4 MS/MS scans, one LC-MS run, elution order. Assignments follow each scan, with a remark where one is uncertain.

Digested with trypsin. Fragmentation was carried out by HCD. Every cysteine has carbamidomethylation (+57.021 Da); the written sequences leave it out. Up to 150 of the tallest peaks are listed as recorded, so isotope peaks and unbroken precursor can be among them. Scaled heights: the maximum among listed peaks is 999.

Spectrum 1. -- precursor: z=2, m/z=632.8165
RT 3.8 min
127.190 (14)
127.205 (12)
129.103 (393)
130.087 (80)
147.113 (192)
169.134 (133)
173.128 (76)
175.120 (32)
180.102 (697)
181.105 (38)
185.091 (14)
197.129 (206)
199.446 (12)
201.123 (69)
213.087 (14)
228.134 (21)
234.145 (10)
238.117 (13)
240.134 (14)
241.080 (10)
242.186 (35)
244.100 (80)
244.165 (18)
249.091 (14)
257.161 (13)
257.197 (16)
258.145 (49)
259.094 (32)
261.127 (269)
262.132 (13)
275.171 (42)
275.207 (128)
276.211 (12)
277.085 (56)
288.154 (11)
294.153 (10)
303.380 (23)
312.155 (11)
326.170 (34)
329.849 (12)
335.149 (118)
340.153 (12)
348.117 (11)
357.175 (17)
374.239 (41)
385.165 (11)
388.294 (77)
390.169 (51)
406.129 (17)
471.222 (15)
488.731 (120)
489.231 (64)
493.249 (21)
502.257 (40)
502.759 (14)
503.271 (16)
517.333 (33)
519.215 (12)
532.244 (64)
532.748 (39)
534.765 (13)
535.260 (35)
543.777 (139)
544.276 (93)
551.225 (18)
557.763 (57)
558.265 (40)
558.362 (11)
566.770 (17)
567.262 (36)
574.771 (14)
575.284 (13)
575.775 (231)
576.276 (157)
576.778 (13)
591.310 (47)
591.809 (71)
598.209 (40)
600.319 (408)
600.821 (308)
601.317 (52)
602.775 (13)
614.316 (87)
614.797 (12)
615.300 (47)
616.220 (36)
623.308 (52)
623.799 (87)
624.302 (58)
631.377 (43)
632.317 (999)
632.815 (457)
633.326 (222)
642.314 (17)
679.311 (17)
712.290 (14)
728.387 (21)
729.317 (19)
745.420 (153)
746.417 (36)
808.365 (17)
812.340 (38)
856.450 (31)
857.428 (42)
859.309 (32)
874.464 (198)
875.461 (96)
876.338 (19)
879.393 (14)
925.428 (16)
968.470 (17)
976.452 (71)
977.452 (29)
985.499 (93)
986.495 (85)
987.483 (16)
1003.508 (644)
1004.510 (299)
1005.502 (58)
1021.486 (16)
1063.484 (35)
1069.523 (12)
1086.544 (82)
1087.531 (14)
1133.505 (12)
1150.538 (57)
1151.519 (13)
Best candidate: LM[Oxidation]EENNELKK picked at isotope +1 - 99%
PTMs: oxidation on M2
Intensity explained: 67%
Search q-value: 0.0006
Peak assignments:
  147.113 y1
  275.207 y2
  388.294 y3
  517.333 y4
  745.420 y6
  874.464 y7
  1003.508 y8
  502.257 y8++
  1150.538 y9
  575.775 y9++
  261.127 b2
  390.169 b3
  519.215 b4
  876.338 b7
  129.103 y1-H2O
  130.087 y1-NH3
  257.197 y2-H2O
  728.387 y6-NH3
  856.450 y7-H2O
  857.428 y7-NH3
  985.499 y8-H2O
  493.249 y8-H2O++
  1086.544 y9-CH4SO
  1133.505 y9-NH3
  543.777 y9-CH4SO++
  566.770 y9-H2O++
  567.262 y9-NH3++
  197.129 b2-CH4SO
  326.170 b3-CH4SO
  812.340 b7-CH4SO
  859.309 b7-NH3
  925.428 b8-CH4SO
  600.319 parent-CH4SO++
  623.308 parent-H2O++
  623.799 parent-NH3++
  632.317 parent++
  357.175 int. NEL
  406.129 int. M[Oxidation]EE
  471.222 int. NNEL
  262.132 b2 M+1
  276.211 y2 M+1
  502.759 y8++ M+1
  544.276 y9-CH4SO++ M+1
  576.276 y9++ M+1
  576.778 y9++ M+2
  600.821 parent-CH4SO++ M+1
  601.317 parent-CH4SO++ M+2
  624.302 parent-NH3++ M+1
  632.815 parent++ M+1
  746.417 y6 M+1
  875.461 y7 M+1
  986.495 y8-H2O M+1
  1004.510 y8 M+1

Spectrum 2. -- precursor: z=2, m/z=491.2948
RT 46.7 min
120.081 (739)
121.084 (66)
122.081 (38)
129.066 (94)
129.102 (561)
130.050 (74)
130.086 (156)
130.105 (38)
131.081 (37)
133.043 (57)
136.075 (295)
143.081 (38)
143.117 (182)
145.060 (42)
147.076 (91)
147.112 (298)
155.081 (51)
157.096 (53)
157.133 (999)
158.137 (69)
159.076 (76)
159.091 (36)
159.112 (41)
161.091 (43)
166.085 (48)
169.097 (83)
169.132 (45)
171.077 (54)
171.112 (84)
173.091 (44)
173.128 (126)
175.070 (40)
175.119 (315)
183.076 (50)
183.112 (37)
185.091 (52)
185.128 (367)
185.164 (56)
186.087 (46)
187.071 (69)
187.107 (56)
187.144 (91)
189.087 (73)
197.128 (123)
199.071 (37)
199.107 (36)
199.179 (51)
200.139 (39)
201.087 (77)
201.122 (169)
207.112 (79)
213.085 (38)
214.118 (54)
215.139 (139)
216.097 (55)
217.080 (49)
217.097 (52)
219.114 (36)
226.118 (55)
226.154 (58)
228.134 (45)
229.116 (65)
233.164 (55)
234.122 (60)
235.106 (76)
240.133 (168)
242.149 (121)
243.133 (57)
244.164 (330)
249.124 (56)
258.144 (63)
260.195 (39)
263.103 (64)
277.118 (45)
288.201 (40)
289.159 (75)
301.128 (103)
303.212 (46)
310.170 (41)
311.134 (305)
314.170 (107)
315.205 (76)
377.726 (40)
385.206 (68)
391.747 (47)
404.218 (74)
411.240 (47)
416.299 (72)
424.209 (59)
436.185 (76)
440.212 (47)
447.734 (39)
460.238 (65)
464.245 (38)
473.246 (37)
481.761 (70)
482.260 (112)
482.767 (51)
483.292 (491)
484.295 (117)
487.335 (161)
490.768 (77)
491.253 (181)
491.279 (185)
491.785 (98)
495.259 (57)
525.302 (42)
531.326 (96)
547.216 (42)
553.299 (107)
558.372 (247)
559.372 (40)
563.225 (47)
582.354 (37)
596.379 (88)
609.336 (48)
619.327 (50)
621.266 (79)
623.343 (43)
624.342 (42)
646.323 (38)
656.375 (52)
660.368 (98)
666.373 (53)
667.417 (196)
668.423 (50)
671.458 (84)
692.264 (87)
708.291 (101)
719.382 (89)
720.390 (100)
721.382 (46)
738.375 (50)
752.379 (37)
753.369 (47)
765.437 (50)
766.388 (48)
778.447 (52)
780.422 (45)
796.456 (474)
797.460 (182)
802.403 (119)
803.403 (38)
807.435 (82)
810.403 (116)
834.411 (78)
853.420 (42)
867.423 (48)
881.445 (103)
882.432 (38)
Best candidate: AIEALPAAPK picked at isotope +1 - 99%
PTMs: none
Intensity explained: 34%
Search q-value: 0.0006
Peak assignments:
  147.112 y1
  244.164 y2
  315.205 y3
  483.292 y5
  242.149 y5++
  596.379 y6
  667.417 y7
  796.456 y8
  185.128 b2
  314.170 b3
  385.206 b4
  666.373 b7
  129.102 y1-H2O
  130.086 y1-NH3
  226.154 y2-H2O
  778.447 y8-H2O
  157.133 a2
  240.133 int. PAA
  130.105 y1-H2O M+1
  158.137 a2 M+1
  484.295 y5 M+1
  668.423 y7 M+1
  797.460 y8 M+1

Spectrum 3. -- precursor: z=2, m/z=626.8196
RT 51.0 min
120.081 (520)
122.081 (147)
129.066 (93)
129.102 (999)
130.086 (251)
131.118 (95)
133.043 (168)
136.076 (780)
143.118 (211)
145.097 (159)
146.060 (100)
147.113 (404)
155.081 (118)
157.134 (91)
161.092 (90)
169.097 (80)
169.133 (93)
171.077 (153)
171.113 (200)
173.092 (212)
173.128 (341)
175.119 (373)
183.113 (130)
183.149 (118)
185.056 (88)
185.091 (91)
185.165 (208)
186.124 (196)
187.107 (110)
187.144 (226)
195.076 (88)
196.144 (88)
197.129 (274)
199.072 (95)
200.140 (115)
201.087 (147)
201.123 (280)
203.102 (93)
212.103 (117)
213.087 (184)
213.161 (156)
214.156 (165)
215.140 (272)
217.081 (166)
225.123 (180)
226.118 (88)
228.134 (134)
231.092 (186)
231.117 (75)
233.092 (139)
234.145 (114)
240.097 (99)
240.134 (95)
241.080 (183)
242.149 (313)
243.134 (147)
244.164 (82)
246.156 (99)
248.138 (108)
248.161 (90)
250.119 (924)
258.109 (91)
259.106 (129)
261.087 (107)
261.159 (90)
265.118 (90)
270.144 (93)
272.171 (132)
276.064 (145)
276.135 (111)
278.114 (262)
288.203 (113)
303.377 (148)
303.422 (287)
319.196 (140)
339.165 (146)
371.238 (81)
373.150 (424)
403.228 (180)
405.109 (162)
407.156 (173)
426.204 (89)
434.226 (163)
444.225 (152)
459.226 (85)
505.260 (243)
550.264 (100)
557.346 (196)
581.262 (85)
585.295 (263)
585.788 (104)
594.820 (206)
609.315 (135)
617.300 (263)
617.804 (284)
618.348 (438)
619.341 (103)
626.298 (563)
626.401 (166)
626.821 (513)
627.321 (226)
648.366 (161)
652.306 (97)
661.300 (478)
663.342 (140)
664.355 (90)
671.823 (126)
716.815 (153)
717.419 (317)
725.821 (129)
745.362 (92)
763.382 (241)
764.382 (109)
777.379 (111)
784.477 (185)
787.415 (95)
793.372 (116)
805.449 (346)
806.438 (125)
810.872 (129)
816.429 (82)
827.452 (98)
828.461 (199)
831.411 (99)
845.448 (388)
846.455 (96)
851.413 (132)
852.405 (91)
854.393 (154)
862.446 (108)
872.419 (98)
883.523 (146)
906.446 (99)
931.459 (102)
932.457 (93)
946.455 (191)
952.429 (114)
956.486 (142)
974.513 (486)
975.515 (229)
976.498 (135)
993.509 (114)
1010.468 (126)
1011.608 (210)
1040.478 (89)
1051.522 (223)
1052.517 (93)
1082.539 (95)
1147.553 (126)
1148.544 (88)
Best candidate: NYEQVLADATK picked at isotope +1 - 99%
PTMs: none
Intensity explained: 26%
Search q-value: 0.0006
Protein match: Mitochondrial import receptor subunit TOM70 (TOMM70A, A0A2B4SYH2)
Peak assignments:
  147.113 y1
  248.161 y2
  319.196 y3
  434.226 y4
  505.260 y5
  618.348 y6
  717.419 y7
  974.513 y9
  278.114 b2
  407.156 b3
  129.102 y1-H2O
  130.086 y1-NH3
  827.452 y8-H2O
  828.461 y8-NH3
  956.486 y9-H2O
  261.087 b2-NH3
  250.119 a2
  617.300 parent-H2O++
  617.804 parent-NH3++
  258.109 int. ADA
  136.076 imm. Y
  975.515 y9 M+1

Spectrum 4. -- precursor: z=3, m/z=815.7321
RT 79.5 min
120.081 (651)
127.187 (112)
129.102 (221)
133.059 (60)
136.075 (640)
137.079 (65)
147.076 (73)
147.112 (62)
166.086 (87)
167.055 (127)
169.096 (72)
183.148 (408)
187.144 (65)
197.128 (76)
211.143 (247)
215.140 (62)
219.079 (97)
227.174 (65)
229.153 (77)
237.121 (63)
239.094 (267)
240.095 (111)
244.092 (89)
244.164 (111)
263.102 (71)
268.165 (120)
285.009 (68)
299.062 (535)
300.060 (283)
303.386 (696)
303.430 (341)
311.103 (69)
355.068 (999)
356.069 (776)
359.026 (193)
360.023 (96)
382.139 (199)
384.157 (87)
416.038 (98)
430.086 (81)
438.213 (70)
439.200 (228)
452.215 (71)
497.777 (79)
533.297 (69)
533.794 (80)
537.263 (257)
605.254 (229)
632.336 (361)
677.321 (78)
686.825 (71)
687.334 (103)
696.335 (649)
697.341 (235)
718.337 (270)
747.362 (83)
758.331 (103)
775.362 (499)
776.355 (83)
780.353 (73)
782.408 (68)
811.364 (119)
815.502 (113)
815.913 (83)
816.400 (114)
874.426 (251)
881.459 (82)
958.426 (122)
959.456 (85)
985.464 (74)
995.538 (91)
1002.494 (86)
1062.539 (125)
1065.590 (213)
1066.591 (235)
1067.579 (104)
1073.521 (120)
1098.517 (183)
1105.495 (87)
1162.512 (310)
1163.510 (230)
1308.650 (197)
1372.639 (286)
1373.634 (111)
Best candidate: AFE[Methyl]NELGVQAPIGFFDPFGM[Oxidation]TK - 45%; else AFENE[Methyl]LGVQAPIGFFDPFGM[Oxidation]TK - 45%
Peak assignments, assuming the first:
  147.112 y1
  452.215 y4
  696.335 y6
  811.364 y7
  958.426 y8
  1105.495 y9
  1162.512 y10
  686.825 y12++
  605.254 b5
  718.337 b6
  775.362 b7
  874.426 b8
  1002.494 b9
  1073.521 b10
  129.102 y1-H2O
  632.336 y6-CH4SO
  1098.517 y10-CH4SO
  1308.650 y12-CH4SO
  758.331 b7-NH3
  985.464 b9-NH3
  747.362 a7
  268.165 int. PIG
  677.321 int. PIGFFD
  120.081 imm. F
  697.341 y6 M+1
  1163.510 y10 M+1